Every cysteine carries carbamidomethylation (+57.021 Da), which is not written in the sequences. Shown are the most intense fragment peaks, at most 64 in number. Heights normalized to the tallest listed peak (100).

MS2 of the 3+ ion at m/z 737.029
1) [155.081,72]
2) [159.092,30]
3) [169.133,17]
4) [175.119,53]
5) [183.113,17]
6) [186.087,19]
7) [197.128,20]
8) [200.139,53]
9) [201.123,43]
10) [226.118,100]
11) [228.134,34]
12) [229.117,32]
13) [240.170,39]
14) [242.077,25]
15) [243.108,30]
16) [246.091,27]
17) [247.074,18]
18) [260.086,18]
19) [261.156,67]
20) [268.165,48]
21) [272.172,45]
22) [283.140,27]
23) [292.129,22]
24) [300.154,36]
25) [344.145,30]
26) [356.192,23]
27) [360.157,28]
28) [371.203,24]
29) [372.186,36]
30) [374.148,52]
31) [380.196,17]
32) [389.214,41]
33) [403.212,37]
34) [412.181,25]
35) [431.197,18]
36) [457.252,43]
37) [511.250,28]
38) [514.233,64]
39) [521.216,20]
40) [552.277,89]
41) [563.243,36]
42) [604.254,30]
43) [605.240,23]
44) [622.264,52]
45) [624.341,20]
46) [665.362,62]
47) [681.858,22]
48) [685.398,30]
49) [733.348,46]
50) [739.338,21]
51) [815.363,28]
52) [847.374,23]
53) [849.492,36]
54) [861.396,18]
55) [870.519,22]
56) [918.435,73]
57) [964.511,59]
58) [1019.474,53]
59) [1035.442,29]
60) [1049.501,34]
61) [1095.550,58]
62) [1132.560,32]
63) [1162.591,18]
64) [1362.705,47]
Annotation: 261.156 -> y(3) +GGK | 389.214 -> y(4) +Q | 552.277 -> y(5) +Y | 665.362 -> y(6) +L | 849.492 -> y(8) +IA | 964.511 -> y(9) +D | 1095.550 -> y(10) +M | 1362.705 -> y(13) +PGI | 681.858 -> y(13)++ | 246.091 -> b(2) +MN | 374.148 -> b(3) +Q | 521.216 -> b(4) +F | 622.264 -> b(5) +T | 847.374 -> b(7) +PQ | 371.203 -> y(4)-H2O | 372.186 -> y(4)-NH3 | 604.254 -> b(5)-H2O | 605.240 -> b(5)-NH3 | 243.108 -> int QGG | 268.165 -> int PGI | 283.140 -> int QPG | 300.154 -> int DIA | 360.157 -> int IMD | 431.197 -> int MDIA | 514.233 -> int PGIMD
Peptide call: MNQFTPQPGIMDIALYQGGK - near certain
Mods: none
Chemical formula: C98H153N25O29S2
Theoretical neutral mass: 2208.0707 Da
Backbone bonds with an ion: 12 of 19
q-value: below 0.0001
From protein: Histidinol-phosphate aminotransferase (hisC, Q5LNM6)
Location: 1-20
Order not fixed by the main ion series: M1-N2, P6-Q7, P8-I10, I13-A14, G18-K20

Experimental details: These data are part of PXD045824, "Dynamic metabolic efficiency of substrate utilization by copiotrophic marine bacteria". Species in the dataset: Alteromonas macleodii and Ruegeria pomeroyi DSS-3. The sample: strain: DSS-3; material: cells; medium: glucose + acetate. Digested with trypsin. Tandem mass spectra were obtained on Orbitrap Fusion.